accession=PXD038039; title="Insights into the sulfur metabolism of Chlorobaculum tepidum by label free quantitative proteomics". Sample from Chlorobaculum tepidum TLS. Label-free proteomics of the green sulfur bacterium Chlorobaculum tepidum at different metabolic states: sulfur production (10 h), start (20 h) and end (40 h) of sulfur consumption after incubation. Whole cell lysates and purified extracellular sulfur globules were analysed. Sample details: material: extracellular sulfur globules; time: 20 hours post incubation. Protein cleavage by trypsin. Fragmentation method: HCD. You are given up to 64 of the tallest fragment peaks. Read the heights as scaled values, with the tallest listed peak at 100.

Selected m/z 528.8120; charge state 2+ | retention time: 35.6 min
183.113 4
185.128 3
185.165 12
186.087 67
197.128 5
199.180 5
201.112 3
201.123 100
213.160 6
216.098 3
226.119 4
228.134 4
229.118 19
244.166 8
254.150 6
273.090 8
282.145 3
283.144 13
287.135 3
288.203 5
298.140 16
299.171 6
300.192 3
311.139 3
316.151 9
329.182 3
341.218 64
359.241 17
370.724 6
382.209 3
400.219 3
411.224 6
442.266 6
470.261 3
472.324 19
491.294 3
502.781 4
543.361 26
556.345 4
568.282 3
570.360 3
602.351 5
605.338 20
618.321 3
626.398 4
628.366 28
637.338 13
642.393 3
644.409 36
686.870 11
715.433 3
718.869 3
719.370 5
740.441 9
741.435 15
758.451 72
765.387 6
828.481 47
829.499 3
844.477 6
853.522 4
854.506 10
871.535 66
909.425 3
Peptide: GQLNTAIAIR
Confidence in the match: 99%
Could also be: none found
Elemental formula: C45H81N15O14
Error: +0.7 ppm
Bonds covered: 7 of 9
Neutral mass: 1055.609 Da
Identified fragments:
183.113 4 n/a
185.128 3 int AI
185.165 12 n/a
186.087 67 b2
197.128 5 n/a
199.180 5 n/a
201.112 3 n/a
201.123 100 n/a
213.160 6 n/a
216.098 3 int NT
226.119 4 n/a
228.134 4 int LN
229.118 19 n/a
244.166 8 n/a
254.150 6 n/a
273.090 8 n/a
282.145 3 b3-NH3
283.144 13 n/a
287.135 3 int NTA
288.203 5 y2
298.140 16 n/a
299.171 6 b3
300.192 3 n/a
311.139 3 n/a
316.151 9 n/a
329.182 3 int LNT
341.218 64 n/a
359.241 17 y3
370.724 6 y7-H2O++
382.209 3 n/a
400.219 3 int LNTA
411.224 6 n/a
442.266 6 n/a
470.261 3 n/a
472.324 19 y4
491.294 3 y9-H2O++
502.781 4 n/a
543.361 26 y5
556.345 4 n/a
568.282 3 n/a
570.360 3 n/a
602.351 5 n/a
605.338 20 n/a
618.321 3 n/a
626.398 4 y6-H2O
628.366 28 n/a
637.338 13 n/a
642.393 3 n/a
644.409 36 y6
686.870 11 n/a
715.433 3 n/a
718.869 3 n/a
719.370 5 n/a
740.441 9 y7-H2O
741.435 15 n/a
758.451 72 y7
765.387 6 n/a
828.481 47 n/a
829.499 3 n/a
844.477 6 n/a
853.522 4 y8-H2O
854.506 10 y8-NH3
871.535 66 y8
909.425 3 n/a